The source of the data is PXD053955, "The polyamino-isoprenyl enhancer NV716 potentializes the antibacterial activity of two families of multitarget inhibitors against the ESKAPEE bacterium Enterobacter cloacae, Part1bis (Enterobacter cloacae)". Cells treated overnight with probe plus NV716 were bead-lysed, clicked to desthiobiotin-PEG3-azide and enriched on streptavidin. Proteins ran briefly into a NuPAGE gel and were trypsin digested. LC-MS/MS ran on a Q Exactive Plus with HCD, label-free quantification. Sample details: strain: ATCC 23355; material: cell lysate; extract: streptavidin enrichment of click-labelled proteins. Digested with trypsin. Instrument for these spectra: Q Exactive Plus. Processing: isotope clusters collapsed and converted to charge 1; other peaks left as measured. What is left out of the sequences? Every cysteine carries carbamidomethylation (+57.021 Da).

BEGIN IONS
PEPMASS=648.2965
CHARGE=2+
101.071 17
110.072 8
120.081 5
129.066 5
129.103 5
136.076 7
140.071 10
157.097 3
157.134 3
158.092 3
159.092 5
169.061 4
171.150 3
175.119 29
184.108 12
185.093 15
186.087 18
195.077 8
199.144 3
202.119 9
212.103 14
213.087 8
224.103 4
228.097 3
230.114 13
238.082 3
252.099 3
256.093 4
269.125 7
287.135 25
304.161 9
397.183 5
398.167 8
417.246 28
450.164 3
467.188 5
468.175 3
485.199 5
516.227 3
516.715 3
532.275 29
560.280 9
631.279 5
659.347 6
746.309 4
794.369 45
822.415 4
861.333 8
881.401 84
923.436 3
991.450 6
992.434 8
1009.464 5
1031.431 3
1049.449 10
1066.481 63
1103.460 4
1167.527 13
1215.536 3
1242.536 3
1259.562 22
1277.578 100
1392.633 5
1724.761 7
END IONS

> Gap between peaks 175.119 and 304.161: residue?
The interval measures 129.042 and matches glutamate (E), residue mass 129.043.

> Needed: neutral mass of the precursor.
It is 1294.578 Da, since (m/z − 1.00728) × 2 gives that value.

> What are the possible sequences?
QTGQSFDDLER [0.99]

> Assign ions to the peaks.
mz,ion
101.07,a1
120.08,F immonium
158.09,y1-NH3
175.12,y1
186.09,GQ internal
202.12,a2
212.10,b2-H2O
213.09,b2-NH3
230.11,b2
269.13,b3-H2O
287.14,b3
304.16,y2
397.18,b4-H2O
398.17,b4-NH3
417.25,y3
485.20,b5-NH3
532.28,y4
631.28,b6-H2O
746.31,b7-H2O
794.37,y6
861.33,b8-H2O
881.40,y7
991.45,y8-H2O
992.43,b9
1009.46,y8
1049.45,y9-NH3
1066.48,y9
1103.46,b10-H2O
1167.53,y10

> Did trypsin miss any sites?
No site was missed.

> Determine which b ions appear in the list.
b2, b3 and b9.